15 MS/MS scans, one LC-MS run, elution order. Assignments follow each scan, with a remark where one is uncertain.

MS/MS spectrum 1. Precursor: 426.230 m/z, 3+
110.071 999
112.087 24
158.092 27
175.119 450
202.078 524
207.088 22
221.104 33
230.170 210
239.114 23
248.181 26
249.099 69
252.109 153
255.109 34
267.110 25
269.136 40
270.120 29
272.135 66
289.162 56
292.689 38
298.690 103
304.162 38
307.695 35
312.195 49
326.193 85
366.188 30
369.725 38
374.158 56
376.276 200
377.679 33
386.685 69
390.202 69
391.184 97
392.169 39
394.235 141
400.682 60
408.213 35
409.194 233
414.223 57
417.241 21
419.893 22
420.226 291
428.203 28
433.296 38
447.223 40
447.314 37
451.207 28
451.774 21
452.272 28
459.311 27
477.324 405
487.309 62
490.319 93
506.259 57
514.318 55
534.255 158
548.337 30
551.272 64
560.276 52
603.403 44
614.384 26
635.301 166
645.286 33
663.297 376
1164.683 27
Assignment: (+229.16)-C(+57.02)GSEHTK(+229.16)
P(correct): 90%
Molecular formula: C47[13C]8H91N13[15N]2O17S
Calculated mass: 1275.6647 Da
Labelled peaks: 110.071: imm(H); 221.104: internal HT-H2O; 230.170: intact tag; 239.114: internal HT; 249.099: internal EH-H2O; 267.110: internal EH; 298.690: y3-H2O++; 307.695: y3++; 376.276: y1; 390.202: b1; 400.682: b5++; 420.226: p-H2O+++; 447.223: b2; 451.207: b6++; 459.311: y2-H2O; 477.324: y2; 506.259: a3; 534.255: b3; 614.384: y3; 635.301: a4; 645.286: b4-H2O; 663.297: b4

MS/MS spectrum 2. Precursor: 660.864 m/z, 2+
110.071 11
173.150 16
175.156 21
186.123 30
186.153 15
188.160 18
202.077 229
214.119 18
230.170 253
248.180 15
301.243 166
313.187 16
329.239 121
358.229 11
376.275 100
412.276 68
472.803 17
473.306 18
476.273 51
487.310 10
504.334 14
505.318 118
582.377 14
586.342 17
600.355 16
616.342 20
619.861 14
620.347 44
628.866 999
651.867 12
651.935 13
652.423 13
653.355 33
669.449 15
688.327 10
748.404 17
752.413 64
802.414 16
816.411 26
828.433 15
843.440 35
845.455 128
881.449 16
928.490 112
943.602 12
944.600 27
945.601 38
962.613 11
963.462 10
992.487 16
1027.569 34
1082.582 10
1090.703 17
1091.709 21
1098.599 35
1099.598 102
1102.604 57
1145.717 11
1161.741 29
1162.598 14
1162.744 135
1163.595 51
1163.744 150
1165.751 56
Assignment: (+229.16)-VM(+15.99)PQDEK(+229.16)
P(correct): 95%
Molecular formula: C51[13C]8H99N11[15N]2O18S
Calculated mass: 1319.7161 Da
From protein: Carboxypeptidase Q (EU348_01100, A0A411DHJ9)
Labelled peaks: 230.170: intact tag; 301.243: a1; 329.239: b1; 376.275: y1; 412.276: b2-CH4SO; 476.273: b2; 487.310: y2-H2O; 505.318: y2; 620.347: y3; 628.866: p-CH4SO++; 748.404: y4; 752.413: b5-CH4SO; 816.411: b5; 828.433: y5-NH3; 845.455: y5; 928.490: y6-CH4SO; 992.487: y6

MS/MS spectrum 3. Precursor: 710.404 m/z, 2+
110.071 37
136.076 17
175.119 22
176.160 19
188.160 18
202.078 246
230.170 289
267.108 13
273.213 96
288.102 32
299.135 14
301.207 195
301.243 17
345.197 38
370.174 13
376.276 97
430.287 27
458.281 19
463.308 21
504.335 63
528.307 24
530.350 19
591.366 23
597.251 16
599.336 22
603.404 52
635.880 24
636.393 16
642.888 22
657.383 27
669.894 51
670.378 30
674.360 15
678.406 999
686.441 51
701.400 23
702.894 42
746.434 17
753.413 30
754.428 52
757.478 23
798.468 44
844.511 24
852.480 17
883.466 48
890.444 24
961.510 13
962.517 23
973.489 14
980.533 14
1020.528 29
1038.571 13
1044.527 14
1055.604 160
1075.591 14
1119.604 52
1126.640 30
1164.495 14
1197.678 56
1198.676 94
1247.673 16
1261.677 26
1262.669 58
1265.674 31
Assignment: (+229.16)-APNSAM(+15.99)VQK(+229.16)
P(correct): 80%
Labelled peaks: 230.170: intact tag; 273.213: a1; 301.207: b1; 376.276: y1; 504.335: y2; 599.336: b4; 603.404: y3; 670.378: b5; 678.406: p-CH4SO++; 686.441: y4-CH4SO; 701.400: p-H2O++; 753.413: b6-CH4SO; 757.478: y5-CH4SO; 844.511: y6-CH4SO; 852.480: b7-CH4SO; 980.533: b8-CH4SO; 1044.527: b8; 1055.604: y8-CH4SO; 1119.604: y8

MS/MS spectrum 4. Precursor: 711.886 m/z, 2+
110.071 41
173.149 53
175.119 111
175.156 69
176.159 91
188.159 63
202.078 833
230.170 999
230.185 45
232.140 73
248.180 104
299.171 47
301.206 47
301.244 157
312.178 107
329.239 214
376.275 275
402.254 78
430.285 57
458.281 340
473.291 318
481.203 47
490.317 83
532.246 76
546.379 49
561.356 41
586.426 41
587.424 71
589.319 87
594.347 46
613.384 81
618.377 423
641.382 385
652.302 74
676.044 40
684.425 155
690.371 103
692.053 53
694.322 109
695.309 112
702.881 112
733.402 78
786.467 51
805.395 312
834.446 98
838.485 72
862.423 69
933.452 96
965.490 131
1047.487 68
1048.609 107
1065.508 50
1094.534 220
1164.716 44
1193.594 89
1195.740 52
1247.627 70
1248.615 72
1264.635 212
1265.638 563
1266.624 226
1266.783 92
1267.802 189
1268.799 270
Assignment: (+229.16)-IDTDMQNK(+229.16)
P(correct): 30%
Close rivals: (+229.16)-IDTMDQNK(+229.16) (10%)
Labelled peaks (first sequence): 230.170: intact tag; 376.275: y1; 430.285: a2; 458.281: b2; 473.291: y2-NH3; 490.317: y2; 532.246: y7-NH3++; 618.377: y3; 702.881: p-H2O++; 805.395: b5; 933.452: b6; 965.490: y6; 1047.487: b7

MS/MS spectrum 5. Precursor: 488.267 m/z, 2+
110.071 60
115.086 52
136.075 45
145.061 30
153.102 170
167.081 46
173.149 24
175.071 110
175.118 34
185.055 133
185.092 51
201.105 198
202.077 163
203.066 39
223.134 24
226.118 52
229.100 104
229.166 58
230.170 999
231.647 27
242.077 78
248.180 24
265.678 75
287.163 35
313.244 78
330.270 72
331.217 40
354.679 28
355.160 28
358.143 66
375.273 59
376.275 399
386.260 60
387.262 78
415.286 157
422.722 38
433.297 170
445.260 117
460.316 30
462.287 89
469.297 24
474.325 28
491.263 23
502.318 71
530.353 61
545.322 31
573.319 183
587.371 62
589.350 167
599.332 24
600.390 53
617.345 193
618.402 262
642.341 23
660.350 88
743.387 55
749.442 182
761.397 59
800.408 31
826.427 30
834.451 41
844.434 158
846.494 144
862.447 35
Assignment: unassigned

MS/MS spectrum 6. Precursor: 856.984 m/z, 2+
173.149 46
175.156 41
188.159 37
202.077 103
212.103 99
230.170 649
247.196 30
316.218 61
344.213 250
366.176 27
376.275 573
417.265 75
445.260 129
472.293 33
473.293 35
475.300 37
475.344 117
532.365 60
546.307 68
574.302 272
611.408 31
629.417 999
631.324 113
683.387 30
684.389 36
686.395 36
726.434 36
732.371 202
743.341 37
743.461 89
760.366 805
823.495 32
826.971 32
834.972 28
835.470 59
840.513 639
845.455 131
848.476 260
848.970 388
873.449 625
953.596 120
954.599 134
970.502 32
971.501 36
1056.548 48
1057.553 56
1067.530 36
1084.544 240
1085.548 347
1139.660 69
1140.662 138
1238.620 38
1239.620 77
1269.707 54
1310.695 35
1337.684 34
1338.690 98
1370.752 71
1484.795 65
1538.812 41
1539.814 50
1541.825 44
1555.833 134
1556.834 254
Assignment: (+229.16)-NTEGELPNPGVK(+229.16)
P(correct): 99%
Molecular formula: C69[13C]8H127N17[15N]2O24
Calculated mass: 1711.9510 Da
From protein: Dipeptidyl-peptidase (EU348_11795, A0A411DN70)
Labelled peaks: 212.103: internal PN; 230.170: intact tag; 316.218: a1; 344.213: b1; 366.176: internal PNPG; 376.275: y1; 417.265: a2; 445.260: b2; 475.344: y2; 532.365: y3; 546.307: a3; 574.302: b3; 611.408: y4-H2O; 629.417: y4; 631.324: b4; 726.434: y5-NH3; 732.371: a5; 743.341: b5-NH3; 743.461: y5; 760.366: b5; 840.513: y6; 845.455: a6; 848.476: p-NH3++; 873.449: b6; 953.596: y7; 954.599: y7 13C; 970.502: b7; 971.501: b7 13C; 1056.548: a8; 1057.553: a8 13C; 1084.544: b8; 1139.660: y9; 1238.620: b10; 1337.684: b11

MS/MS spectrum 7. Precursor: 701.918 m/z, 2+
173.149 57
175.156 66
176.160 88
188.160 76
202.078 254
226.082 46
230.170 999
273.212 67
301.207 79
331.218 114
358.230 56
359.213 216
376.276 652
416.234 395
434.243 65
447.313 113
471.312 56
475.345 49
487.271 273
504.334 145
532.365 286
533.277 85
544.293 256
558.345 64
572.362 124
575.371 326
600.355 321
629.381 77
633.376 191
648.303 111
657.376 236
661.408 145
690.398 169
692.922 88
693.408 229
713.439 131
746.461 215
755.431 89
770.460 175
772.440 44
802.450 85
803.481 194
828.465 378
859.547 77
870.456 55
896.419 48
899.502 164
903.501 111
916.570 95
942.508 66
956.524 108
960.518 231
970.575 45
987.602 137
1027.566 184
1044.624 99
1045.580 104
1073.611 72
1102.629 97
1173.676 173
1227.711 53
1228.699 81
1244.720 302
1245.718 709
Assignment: (+229.16)-ADQIIEQK(+229.16)
P(correct): 95%
Molecular formula: C56[13C]8H109N13[15N]2O19
Calculated mass: 1401.8233 Da
From protein: Multifunctional fusion protein (secD, A0A411DM27)
Labelled peaks: 230.170: intact tag; 273.212: a1; 301.207: b1; 376.276: y1; 416.234: b2; 504.334: y2; 544.293: b3; 629.381: a4; 633.376: y3; 657.376: b4; 693.408: p-NH3++; 746.461: y4; 770.460: b5; 859.547: y5; 899.502: b6; 970.575: y6-NH3; 987.602: y6; 1027.566: b7; 1102.629: y7

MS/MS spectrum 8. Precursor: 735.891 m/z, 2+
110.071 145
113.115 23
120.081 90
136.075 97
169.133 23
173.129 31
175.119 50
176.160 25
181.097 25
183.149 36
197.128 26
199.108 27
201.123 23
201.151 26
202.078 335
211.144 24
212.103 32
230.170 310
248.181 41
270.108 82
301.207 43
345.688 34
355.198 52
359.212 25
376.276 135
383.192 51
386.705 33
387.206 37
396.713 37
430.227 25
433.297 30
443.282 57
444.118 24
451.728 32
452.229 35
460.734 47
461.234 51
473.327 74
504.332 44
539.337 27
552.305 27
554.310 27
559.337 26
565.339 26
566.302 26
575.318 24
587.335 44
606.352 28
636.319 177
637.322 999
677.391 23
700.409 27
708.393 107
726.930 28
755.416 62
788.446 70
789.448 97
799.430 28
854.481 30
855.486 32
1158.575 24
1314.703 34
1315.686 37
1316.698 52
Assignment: no confident match

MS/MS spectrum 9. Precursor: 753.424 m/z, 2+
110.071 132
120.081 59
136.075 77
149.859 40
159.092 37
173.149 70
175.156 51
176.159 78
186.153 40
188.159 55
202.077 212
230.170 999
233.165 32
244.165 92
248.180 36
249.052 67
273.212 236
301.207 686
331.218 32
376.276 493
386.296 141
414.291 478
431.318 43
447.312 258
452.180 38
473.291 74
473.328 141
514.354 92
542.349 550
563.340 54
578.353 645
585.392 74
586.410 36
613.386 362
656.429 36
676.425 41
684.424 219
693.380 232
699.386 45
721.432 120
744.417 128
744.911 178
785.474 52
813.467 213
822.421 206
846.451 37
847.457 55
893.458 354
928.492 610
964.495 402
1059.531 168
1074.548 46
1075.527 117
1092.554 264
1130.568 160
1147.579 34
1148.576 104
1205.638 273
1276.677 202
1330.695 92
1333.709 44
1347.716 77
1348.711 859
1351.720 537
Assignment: (+229.16)-GINVAEDMAK(+229.16)
P(correct): 60%
Close rivals: (+229.16)-GINVAEMDAK(+229.16) (10%)
Labelled peaks (first sequence): 230.170: intact tag; 376.276: y1; 447.312: y2; 578.353: y3; 585.392: a4; 613.386: b4; 656.429: a5; 684.424: b5; 693.380: y4; 744.417: p-H2O++; 744.911: p-NH3++; 785.474: a6; 813.467: b6; 822.421: y5; 893.458: y6; 928.492: b7; 1059.531: b8; 1130.568: b9

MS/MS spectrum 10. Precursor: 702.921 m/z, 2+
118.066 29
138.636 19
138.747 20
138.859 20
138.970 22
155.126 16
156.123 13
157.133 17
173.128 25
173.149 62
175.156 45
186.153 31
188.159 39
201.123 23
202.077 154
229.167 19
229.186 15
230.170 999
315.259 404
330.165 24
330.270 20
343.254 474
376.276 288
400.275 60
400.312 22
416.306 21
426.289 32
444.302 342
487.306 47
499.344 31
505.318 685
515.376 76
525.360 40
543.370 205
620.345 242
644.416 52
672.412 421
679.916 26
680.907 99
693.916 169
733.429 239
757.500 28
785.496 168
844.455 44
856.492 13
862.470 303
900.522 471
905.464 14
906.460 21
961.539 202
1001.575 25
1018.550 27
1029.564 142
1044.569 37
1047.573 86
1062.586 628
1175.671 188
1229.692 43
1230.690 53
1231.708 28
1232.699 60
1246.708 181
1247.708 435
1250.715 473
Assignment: (+229.16)-ITVEIDEK(+229.16)
P(correct): 99%
Molecular formula: C57[13C]8H111N11[15N]2O20
Calculated mass: 1403.8277 Da
Labelled peaks: 173.128: internal TV-CO; 201.123: internal TV; 230.170: intact tag; 315.259: a1; 330.165: internal TVE; 343.254: b1; 376.276: y1; 416.306: a2; 426.289: b2-H2O; 444.302: b2; 487.306: y2-H2O; 505.318: y2; 515.376: a3; 525.360: b3-H2O; 543.370: b3; 620.345: y3; 644.416: a4; 672.412: b4; 693.916: p-H2O++; 733.429: y4; 757.500: a5; 785.496: b5; 844.455: y5-H2O; 862.470: y5; 900.522: b6; 961.539: y6; 1001.575: a7; 1029.564: b7; 1044.569: y7-H2O; 1062.586: y7

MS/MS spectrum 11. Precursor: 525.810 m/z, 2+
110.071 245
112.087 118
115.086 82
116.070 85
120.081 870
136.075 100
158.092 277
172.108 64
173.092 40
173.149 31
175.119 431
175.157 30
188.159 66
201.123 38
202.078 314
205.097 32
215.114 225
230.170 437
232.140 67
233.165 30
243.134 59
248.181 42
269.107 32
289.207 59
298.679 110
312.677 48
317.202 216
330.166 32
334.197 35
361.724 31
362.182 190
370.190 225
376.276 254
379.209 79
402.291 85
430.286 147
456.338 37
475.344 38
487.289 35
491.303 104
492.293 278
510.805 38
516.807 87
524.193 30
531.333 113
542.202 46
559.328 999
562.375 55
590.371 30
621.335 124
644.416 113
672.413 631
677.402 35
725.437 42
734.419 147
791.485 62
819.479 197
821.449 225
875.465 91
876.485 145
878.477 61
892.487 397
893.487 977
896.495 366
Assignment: (+229.16)-SIEIFGR
P(correct): 95%
Molecular formula: C45[13C]4H80N11[15N]O13
Calculated mass: 1049.6072 Da
From protein: DUF255 domain-containing protein (EU348_14850, A0A411DPU8)
Labelled peaks: 112.087: imm(R-NH3); 120.081: imm(F); 158.092: y1-NH3; 175.119: y1; 205.097: internal FG; 215.114: y2-NH3; 230.170: intact tag; 232.140: y2; 243.134: internal IE; 289.207: a1; 317.202: b1; 362.182: y3-NH3; 379.209: y3; 402.291: a2; 430.286: b2; 492.293: y4; 516.807: p-H2O++; 531.333: a3; 559.328: b3; 621.335: y5; 644.416: a4; 672.413: b4; 734.419: y6; 791.485: a5; 819.479: b5

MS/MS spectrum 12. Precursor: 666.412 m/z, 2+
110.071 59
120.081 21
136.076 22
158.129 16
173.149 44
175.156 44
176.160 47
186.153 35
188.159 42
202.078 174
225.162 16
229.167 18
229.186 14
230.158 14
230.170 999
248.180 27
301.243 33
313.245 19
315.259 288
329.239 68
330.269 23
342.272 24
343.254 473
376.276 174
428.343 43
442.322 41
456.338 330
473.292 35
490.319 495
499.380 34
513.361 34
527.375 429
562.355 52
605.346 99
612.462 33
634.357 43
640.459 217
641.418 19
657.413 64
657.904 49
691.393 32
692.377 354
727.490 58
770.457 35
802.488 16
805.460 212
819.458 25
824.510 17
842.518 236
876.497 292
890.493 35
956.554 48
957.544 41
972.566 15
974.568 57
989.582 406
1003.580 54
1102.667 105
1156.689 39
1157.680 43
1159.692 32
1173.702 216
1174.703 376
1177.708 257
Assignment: (+229.16)-VLAQEWK(+229.16)
P(correct): 85%
Molecular formula: C57[13C]8H104N12[15N]2O15
Calculated mass: 1330.8015 Da
From protein: Nuclease SbcCD subunit D (sbcD, A0A411DPD3)
Labelled peaks: 230.170: intact tag; 301.243: a1; 329.239: b1; 376.276: y1; 442.322: b2; 513.361: b3; 562.355: y2; 641.418: b4; 691.393: y3; 770.457: b5; 819.458: y4; 890.493: y5; 1003.580: y6

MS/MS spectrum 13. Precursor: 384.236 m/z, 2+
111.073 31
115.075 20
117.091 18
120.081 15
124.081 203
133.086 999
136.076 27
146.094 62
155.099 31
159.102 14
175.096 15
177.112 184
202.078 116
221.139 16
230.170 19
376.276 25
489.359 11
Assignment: unidentified

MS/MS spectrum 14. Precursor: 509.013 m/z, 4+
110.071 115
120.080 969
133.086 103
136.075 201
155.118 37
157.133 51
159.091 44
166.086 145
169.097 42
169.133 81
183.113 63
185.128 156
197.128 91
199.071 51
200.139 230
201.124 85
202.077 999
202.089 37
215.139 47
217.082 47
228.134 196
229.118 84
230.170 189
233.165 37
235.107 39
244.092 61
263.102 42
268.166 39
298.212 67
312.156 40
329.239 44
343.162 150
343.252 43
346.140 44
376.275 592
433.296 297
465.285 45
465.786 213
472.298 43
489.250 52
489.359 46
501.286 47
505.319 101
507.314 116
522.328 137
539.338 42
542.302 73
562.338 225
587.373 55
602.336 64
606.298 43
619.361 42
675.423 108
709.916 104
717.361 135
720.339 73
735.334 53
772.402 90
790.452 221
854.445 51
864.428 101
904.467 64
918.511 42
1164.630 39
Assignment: (+229.16)-VDGTDFVESFEAMK(+229.16)
P(correct): 90%
Molecular formula: C85[13C]8H143N17[15N]2O29S
Calculated mass: 2032.0229 Da
Labelled peaks: 120.080: imm(F); 230.170: intact tag; 329.239: b1; 376.275: y1; 501.286: b3; 507.314: y2; 602.336: b4; 717.361: b5; 864.428: b6

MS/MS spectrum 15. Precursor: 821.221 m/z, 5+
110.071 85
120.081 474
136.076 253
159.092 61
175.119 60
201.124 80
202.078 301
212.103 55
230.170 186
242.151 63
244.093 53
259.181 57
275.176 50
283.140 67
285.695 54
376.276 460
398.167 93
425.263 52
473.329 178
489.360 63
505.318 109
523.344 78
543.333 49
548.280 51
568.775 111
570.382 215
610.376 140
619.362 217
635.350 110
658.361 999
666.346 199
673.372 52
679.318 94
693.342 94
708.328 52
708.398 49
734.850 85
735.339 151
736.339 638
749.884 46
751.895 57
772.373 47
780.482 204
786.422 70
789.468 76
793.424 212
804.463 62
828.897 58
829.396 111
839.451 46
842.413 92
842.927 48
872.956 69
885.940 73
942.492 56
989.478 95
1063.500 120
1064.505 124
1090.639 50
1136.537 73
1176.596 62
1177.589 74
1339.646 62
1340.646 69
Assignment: (+229.16)-IMTMDLHADQIQGFFEIPVDHLYASTIFVDHIR
P(correct): 25%
Labelled peaks: 110.071: imm(H); 120.081: imm(F); 136.076: imm(Y); 175.119: y1; 230.170: intact tag; 425.263: y3; 693.342: b10++; 749.884: b11++; 786.422: y6; 842.413: b13++; 989.478: b15++; 1176.596: y30+++

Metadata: Derived from Chryseobacterium sp. P567. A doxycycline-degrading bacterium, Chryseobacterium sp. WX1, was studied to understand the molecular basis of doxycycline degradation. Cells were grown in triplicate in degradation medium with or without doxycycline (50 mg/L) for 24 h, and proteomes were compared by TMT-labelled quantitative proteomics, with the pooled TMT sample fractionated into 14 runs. Conditions of this sample: strain: WX1; material: cells; time: 24 h; medium: doxycycline degradation medium. Proteins were digested with trypsin. Mass spectrometer: Orbitrap Exploris 480. Fragmentation method: HCD.